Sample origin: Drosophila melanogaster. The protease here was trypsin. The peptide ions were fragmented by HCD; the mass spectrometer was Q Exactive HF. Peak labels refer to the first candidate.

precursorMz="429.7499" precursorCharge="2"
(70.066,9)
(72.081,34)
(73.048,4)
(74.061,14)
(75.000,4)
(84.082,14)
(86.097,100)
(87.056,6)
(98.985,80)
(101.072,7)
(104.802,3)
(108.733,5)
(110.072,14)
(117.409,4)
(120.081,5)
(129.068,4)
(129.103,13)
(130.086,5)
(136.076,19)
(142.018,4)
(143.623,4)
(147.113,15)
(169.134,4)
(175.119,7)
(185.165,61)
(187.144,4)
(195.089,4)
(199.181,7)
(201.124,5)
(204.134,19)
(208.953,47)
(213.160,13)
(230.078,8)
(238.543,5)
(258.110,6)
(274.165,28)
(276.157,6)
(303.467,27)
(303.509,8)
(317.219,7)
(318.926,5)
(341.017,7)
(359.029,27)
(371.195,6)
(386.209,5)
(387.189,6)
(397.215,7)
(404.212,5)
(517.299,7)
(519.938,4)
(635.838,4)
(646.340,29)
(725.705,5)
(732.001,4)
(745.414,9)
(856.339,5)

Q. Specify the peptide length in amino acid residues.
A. 7 residues.

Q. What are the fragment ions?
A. y1+ = 147.113 | y2+ = 276.157 | y3+ = 404.212 | y4+ = 517.299 | y5+ = 646.340 | y6+ = 745.414 | b2+ = 213.160 | y1-H2O+ = 129.103 | y1-NH3+ = 130.086 | y3-H2O+ = 386.209 | y3-NH3+ = 387.189 | a2+ = 185.165 | int(EIQ) = 371.195 | imm. V = 72.081 | imm. K-NH3 = 84.082 | imm. L/I = 86.097 | imm. Q = 101.072

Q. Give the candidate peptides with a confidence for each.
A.
  LVEIQEK	almost certain, 99%